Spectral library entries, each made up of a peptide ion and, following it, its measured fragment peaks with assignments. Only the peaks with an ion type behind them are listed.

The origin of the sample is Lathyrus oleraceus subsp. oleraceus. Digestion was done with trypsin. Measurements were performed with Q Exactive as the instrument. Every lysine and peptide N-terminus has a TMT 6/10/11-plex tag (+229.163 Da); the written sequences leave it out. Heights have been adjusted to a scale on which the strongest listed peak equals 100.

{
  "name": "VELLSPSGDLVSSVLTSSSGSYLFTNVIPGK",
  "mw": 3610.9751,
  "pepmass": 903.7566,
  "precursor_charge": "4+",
  "masses": [120.081, 136.075, 145.061, 167.083, 173.129, 185.092, 197.129, 201.124, 211.144, 215.139, 216.098, 230.170, 261.160, 280.166, 298.176, 301.244, 315.166, 329.239, 357.140, 363.166, 376.276, 433.298, 458.281, 462.235, 470.226, 530.350, 569.292, 571.365, 643.434, 684.450, 753.473, 771.481, 856.552, 955.571, 957.594, 1104.664, 1109.604, 1127.616, 1240.702, 1339.777],
  "heights": [26, 15, 3, 5, 4, 4, 4, 4, 2, 3, 4, 30, 4, 3, 4, 3, 2, 7, 25, 3, 22, 13, 11, 2, 4, 100, 2, 14, 19, 29, 9, 50, 3, 2, 2, 2, 7, 44, 15, 2],
  "ann": ["imm F", "imm Y", "internal SG", "internal SP-H2O", "internal LS-CO", "internal SP", "internal LT-H2O", "internal LS", "internal IP", "internal LT", "internal TN", "cleaved tag", "internal LF", "internal LSP-H2O", "internal LSP", "a1+", "internal TNV", "b1+", "internal PSGD", "internal FTN", "y1+", "y2+", "b2+", "internal FTNV", "internal PSGDL", "y3+", "internal PSGDLV", "b3+", "y4+", "b4+", "b5-H2O+", "b5+", "y6+", "b7+", "y7+", "y8+", "b9-H2O+", "b9+", "b10+", "b11+"]
}
Estimated confidence: 0.99

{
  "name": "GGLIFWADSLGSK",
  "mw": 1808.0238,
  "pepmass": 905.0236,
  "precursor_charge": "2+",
  "masses": [120.081, 230.170, 259.197, 287.192, 316.219, 344.213, 359.252, 376.275, 429.303, 445.295, 457.297, 463.308, 520.329, 542.388, 570.381, 633.412, 689.454, 717.448, 720.445, 835.479, 1089.595, 1092.593, 1239.664],
  "heights": [15, 100, 5, 14, 7, 30, 3, 37, 66, 3, 76, 15, 25, 18, 56, 9, 10, 30, 24, 7, 15, 6, 7],
  "ann": ["imm F", "cleaved tag", "a1+", "b1+", "a2+", "b2+", "y1-NH3+", "y1+", "a3+", "y2-H2O+", "b3+", "y2+", "y3+", "a4+", "b4+", "y4+", "a5+", "b5+", "y5+", "y6+", "b8+", "y8+", "y9+"]
}
Estimated confidence: 0.98

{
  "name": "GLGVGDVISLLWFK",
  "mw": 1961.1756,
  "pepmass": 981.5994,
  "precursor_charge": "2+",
  "masses": [120.081, 159.092, 230.170, 259.197, 272.124, 287.192, 372.280, 376.276, 400.276, 429.303, 457.298, 523.345, 528.371, 556.367, 709.424, 728.413, 799.490, 822.509, 827.484, 940.565, 1009.589, 1027.597, 1122.680, 1140.686],
  "heights": [23, 10, 93, 4, 5, 23, 18, 45, 16, 7, 29, 27, 15, 13, 17, 100, 9, 11, 29, 19, 16, 31, 9, 8],
  "ann": ["imm F", "imm W", "cleaved tag", "a1+", "internal VGD", "b1+", "a2+", "y1+", "b2+", "a3+", "b3+", "y2+", "a4+", "b4+", "y3+", "b6+", "a7+", "y4+", "b7+", "b8+", "b9-H2O+", "b9+", "b10-H2O+", "b10+"]
}
Estimated confidence: 0.99